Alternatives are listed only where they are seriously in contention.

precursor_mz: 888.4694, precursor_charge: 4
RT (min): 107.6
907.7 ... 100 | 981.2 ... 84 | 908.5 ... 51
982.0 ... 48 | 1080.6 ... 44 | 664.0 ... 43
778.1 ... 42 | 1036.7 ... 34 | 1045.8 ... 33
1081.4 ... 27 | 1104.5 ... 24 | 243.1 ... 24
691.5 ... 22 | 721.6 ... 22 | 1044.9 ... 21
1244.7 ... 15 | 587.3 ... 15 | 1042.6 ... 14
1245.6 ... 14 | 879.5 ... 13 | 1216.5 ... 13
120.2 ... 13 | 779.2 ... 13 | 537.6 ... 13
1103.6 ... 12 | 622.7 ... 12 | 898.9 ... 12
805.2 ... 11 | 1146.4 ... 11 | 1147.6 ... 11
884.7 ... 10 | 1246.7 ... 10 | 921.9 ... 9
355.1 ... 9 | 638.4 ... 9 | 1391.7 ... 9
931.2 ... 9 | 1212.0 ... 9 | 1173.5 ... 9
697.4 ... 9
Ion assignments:
664.0: y12 2+
721.6: y13 2+
778.1: y14 2+
907.7: y17 2+
981.2: y18 2+
1044.9: y19 2+
1080.6: y20 2+
1042.6: y28 3+
243.1: b2
1173.5: b10
587.3: b10 2+
1244.7: b11
622.7: b11 2+
1391.7: b12
697.4: y6-NH3 or y19 3+
1104.5: b20-H2O 2+ or b20-NH3 2+
120.2: F immonium
1245.6: b11 13C
Ranked matches:
1. LELAQYREVAAFAQFGSDLDAATQQLLNRGVR, strong, 90%
PTMs: none
Intensity explained: 57%
Cleavages seen: 11 of 31
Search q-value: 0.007
Observed mass: 3549.848 Da
Order taken from the database: L1-E2, L3-A4, Q5-A10, G16-D18, A21-R32

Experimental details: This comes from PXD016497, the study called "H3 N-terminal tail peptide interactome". The specimen is from Xenopus laevis. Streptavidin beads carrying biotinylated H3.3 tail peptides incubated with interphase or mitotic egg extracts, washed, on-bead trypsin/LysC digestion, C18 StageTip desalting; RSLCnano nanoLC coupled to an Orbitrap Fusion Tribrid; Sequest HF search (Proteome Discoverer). Conditions of this sample: material: egg extract; extract: biotinylated H3.3 N-terminal tail peptide pull-down, streptavidin beads. For digestion, trypsin was used. Fragmentation was carried out by HCD. Fragments were measured at unit resolution, so match them within 0.5 m/z.